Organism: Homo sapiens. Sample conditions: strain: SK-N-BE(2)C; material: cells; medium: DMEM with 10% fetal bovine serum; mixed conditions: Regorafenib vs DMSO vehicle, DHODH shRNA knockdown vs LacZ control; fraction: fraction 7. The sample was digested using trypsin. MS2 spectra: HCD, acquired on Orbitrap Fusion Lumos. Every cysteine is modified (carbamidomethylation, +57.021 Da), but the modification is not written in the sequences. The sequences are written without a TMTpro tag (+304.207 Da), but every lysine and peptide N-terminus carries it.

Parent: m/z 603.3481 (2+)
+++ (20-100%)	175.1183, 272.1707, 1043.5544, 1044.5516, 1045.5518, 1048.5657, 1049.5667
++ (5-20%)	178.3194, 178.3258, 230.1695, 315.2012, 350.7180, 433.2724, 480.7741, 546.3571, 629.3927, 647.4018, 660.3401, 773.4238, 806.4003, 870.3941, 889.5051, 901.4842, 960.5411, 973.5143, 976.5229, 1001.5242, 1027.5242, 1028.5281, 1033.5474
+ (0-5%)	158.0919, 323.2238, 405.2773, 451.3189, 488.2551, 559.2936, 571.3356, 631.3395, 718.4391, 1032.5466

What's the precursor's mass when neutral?
Computed: 1204.682 Da. Method: (m/z − 1.00728) × 2.

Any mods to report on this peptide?
None to report.

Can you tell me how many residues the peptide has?
Length: 9 residues.

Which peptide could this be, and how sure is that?
1. QITAGNAAR [almost certain]

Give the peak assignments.
175.1183 → y1
488.2551 → y5
559.2936 → y6
660.3401 → y7
773.4238 → y8
433.2724 → b1
546.3571 → b2
647.4018 → b3
718.4391 → b4
889.5051 → b6
960.5411 → b7
158.0919 → y1-NH3
629.3927 → b3-H2O
405.2773 → a1

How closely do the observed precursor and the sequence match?
The calculated m/z comes out at 603.3497, for an error of -2.7 ppm.